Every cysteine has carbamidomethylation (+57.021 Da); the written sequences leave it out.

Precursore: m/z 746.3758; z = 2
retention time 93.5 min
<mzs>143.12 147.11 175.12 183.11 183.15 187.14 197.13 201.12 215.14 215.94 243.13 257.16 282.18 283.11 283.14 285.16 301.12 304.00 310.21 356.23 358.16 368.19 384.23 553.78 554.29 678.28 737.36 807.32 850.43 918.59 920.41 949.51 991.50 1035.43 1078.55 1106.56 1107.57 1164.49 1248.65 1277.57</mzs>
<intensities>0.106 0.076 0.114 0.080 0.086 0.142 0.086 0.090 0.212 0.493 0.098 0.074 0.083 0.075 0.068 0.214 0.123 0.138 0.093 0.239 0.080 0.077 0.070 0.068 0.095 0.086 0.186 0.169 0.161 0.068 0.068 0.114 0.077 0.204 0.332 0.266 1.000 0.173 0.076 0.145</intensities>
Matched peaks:
- 1078.55: y9
- 737.36: y6
- 850.43: y7
- 301.12: b3
- 949.51: y8
- 175.12: y1
- 1248.65: y11
- 283.11: b3-H2O
ID: ENGIEVLQEAFSR
Match probability: 0.99
Modifications: none | Calculated monoisotopic mass: 1490.7365 Da | Share of listed intensity explained: 19% | Protein match: DnaJ heat shock protein family (Hsp40) member C13 (DNAJC13, A0AAA9SZH0) | Protein positions: 1502-1514 | Taxon: Bos taurus | Precursor neutral mass: 1490.737 Da | Order not fixed by the main ion series: E1-N2, Q8-S12
Probable second peptide in the scan: LTLEDLEDSWDR, 2+, precursor 746.35. Ions: b2 215.14, y5 678.28, y6 807.32, y7 920.41, y8 1035.43, y9 1164.49

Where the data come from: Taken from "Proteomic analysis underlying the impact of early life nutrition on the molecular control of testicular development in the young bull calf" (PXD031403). The biological material was derived from Bos taurus. Recorded for this sample: material: testes parenchyma. The sample was digested using trypsin. Fragmentation by HCD; spectra measured on Q Exactive.